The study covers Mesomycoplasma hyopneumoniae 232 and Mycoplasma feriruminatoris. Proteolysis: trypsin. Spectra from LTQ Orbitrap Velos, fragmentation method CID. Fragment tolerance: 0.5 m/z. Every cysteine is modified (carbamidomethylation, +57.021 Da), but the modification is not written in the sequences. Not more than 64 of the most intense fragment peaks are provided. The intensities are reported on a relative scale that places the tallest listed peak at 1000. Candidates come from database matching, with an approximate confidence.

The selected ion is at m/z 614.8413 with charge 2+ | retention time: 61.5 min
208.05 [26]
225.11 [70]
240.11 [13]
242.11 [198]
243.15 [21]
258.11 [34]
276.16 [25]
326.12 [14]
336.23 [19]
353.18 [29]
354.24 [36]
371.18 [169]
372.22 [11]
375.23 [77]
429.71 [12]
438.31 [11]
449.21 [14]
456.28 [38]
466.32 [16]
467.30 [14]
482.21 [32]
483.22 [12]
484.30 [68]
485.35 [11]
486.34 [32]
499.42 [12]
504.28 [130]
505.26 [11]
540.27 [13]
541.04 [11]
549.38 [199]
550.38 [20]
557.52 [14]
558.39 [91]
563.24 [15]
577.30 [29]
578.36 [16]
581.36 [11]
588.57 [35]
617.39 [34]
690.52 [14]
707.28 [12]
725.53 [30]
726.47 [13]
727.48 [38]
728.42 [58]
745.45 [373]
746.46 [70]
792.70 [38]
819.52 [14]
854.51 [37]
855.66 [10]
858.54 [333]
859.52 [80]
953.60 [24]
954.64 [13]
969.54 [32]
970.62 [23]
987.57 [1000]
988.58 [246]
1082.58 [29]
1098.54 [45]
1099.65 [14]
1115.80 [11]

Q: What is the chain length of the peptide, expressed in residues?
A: The peptide has 10 residues.

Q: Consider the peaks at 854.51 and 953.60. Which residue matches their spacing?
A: Peak-to-peak difference 99.09; matches valine (V), residue mass 99.07.

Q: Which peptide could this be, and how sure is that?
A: LQEIQLEVEK
Assignment confidence: almost certain

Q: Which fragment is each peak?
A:
225.11  b2-NH3
242.11  b2
258.11  y2-H2O
276.16  y2
353.18  b3-H2O
354.24  b3-NH3
371.18  b3
372.22  b3 M+1
375.23  y3
456.28  a4
484.30  b4
485.35  b4 M+1
486.34  y4-H2O
504.28  y4
505.26  y4 M+1
549.38  y9-H2O++
558.39  y9++
617.39  y5
725.53  b6
726.47  b6 M+1
727.48  y6-H2O
728.42  y6-NH3
745.45  y6
746.46  y6 M+1
854.51  b7
855.66  b7 M+1
858.54  y7
859.52  y7 M+1
953.60  b8
954.64  b8 M+1
969.54  y8-H2O
987.57  y8
988.58  y8 M+1
1082.58  b9
1098.54  y9-NH3
1099.65  y9-NH3 M+1

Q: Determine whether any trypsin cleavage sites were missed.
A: No missed sites.

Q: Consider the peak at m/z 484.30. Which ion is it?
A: The identity of the m/z 484.30 peak is b4: the first 4 residues (LQEI), charge 1+.

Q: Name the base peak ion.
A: The ion at m/z 987.57 is y8, corresponding to the last 8 residues (EIQLEVEK), charge 1+.

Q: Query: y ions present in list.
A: y2, y3, y4, y5, y6, y7, y8 and y9.